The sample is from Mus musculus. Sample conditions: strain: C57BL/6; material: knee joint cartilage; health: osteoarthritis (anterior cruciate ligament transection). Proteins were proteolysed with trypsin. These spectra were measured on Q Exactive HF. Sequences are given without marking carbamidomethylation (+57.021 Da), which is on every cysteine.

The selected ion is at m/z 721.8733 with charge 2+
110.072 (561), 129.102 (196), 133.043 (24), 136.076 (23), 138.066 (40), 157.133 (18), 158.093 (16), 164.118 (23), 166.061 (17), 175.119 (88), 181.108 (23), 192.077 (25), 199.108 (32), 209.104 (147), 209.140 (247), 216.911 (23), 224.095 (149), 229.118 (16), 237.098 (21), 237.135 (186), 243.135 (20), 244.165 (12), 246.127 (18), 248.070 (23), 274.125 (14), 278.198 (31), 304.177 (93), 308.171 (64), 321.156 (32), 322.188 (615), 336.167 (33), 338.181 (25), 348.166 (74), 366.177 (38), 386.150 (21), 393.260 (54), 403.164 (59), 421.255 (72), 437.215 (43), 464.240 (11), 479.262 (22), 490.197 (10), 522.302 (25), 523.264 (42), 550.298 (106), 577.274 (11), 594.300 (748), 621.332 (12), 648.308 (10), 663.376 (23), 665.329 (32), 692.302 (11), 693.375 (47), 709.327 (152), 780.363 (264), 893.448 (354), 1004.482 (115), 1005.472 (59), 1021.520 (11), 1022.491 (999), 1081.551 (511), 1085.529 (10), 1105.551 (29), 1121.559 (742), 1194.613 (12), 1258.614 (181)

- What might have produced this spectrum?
  IAHVELADAGQYR
Certainty: 0.99

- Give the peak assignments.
  y9 (1022.491) | y5 (594.300) | y10 (1121.559) | b3 (322.188) | Imm-H (110.072) | y8 (893.448) | y7 (780.363) | int(HV-CO) (209.140) | int(HV) (237.135) | y11 (1258.614) | y6 (709.327) | int(AH) (209.104) | y9-H2O (1004.482) | b5 (550.298) | b3-H2O (304.177) | y1 (175.119) | int(HVE-H2O) (348.166) | b4 (421.255) | int(AHV) (308.171) | y9-NH3 (1005.472) | a4 (393.260) | int(AHVE) (437.215) | y4 (523.264) | int(HVE) (366.177) | y2-NH3 (321.156) | y12^2+ (665.329) | y2 (338.181) | a5 (522.302) | Imm-Y (136.076) | int(AH-CO) (181.108) | b6 (663.376) | int(HVEL) (479.262) | int(EL) (243.135) | a2 (157.133) | int(VE) (229.118) | y1-NH3 (158.093) | y6-NH3 (692.302) | y5-NH3 (577.274)